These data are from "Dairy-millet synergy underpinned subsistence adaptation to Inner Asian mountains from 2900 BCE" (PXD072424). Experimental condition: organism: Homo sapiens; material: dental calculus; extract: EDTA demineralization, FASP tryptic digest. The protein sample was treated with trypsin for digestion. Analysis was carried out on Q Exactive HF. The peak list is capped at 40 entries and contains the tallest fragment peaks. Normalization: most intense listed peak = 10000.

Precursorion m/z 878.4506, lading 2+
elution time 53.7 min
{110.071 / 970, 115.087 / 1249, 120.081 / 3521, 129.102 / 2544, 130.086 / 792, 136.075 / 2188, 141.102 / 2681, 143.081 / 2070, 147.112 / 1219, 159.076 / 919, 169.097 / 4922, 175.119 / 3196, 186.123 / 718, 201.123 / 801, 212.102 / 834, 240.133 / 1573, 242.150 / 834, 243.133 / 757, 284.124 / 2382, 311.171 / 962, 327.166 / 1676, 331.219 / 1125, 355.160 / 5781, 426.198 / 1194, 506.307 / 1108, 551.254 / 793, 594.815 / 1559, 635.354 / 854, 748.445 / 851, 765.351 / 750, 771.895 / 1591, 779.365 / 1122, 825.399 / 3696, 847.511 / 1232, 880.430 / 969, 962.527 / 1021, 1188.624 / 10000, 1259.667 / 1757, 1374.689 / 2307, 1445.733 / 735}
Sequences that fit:
1. AAAPAN(+0.98)APEDVIEFAIR 99%
Mass error: +1.6 ppm | Backbone bonds with an ion: 11 of 16 | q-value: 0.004 | Observed mass: 1754.887 Da | Order not fixed by the main ion series: P8-E9, V11-I12, F14-I16
Matched peaks: 1188.624 [y10] | 355.160 [internal APAN(+0.98)] | 169.097 [internal AP] | 120.081 [imm(F)] | 175.119 [y1] | 141.102 [internal AP-CO] | 284.124 [internal PAN(+0.98)] | 1374.689 [y12] | 143.081 [b2] | 1259.667 [y11] | 771.895 [y14^2] | 240.133 [internal AAP] | 594.815 [y10^2] | 115.087 [a2] | 847.511 [y7] | 506.307 [y4] | 962.527 [y8] | 311.171 [b4] | 635.354 [y5] | 243.133 [internal IE] | 1445.733 [y13] | 186.123 [a3]